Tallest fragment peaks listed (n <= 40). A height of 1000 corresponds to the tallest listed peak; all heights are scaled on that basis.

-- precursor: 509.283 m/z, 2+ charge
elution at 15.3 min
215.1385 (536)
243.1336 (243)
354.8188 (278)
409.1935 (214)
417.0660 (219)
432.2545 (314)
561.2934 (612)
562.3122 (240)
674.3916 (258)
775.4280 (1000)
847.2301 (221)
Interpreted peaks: 215.1385 [a2]; 243.1336 [b2]; 432.2545 [y4]; 561.2934 [y5]; 674.3916 [y6]; 775.4280 [y7]
Rank 1: IETLEGVTR (99%)
Mods: none
Chemical formula: C43H76N12O16
Explained intensity: 72%
Bond coverage: 4 of 8
Organism: Eubacterium maltosivorans
Precursor neutral mass: 1016.551 Da
Order taken from the database: I1-E2, G6-R9

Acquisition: Taxonomy: Eubacterium maltosivorans. Recorded for this sample: material: cells; medium: basal medium with 2.5 g/L peptone and 2.5 g/L yeast extract; treatment: carnitine; dose: 20 mM; time: late exponential phase. Proteolytic enzyme: trypsin. How were the spectra acquired? On Orbitrap Exploris 480, using HCD.